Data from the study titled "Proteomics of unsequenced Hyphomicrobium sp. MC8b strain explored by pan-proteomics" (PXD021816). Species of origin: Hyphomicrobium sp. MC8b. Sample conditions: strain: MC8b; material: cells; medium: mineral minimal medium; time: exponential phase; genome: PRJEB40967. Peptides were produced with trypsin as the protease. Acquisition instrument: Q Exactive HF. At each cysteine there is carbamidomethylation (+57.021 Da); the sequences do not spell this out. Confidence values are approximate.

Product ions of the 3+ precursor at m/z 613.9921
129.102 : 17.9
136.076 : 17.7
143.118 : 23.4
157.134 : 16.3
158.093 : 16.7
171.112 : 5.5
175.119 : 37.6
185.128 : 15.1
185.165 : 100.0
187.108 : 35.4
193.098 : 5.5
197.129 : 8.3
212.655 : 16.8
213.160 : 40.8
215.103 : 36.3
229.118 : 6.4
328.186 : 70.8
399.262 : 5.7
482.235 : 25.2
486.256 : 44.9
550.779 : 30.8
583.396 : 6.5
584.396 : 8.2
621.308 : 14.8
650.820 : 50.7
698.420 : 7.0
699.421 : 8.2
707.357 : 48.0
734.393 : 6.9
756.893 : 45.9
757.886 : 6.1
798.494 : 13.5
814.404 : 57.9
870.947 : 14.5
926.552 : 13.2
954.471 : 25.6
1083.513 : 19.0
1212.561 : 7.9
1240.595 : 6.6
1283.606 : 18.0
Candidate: VLDVLAEEGYIRGYSR (prob. 99%)
Modifications: none | Theoretical neutral mass: 1838.9527 Da | Error: +1.0 ppm | Cleavages seen: 9 of 15 | Order not shown by the fragments: A6-E7, G9-R12, G13-S15
Fragment assignments: a(2) 185.17 | b(3) 328.19 | y(14)++ 814.40 | y(11)++ 650.82 | y(12)++ 707.36 | y(13)++ 756.89 | y(8)++ 486.26 | b(2) 213.16 | y(1) 175.12 | internal DV 215.10 | internal DV-CO 187.11 | y(9)++ 550.78 | y(8)-NH3 954.47 | y(4) 482.24 | y(9)-NH3 1083.51 | y(11)-NH3 1283.61 | Y immonium 136.08 | y(1)-NH3 158.09 | internal LA-CO 157.13 | internal LA 185.13 | y(5)-NH3 621.31 | y(15)++ 870.95 | y(10)-NH3 1212.56 | y(6)-NH3 734.39 | internal LD 229.12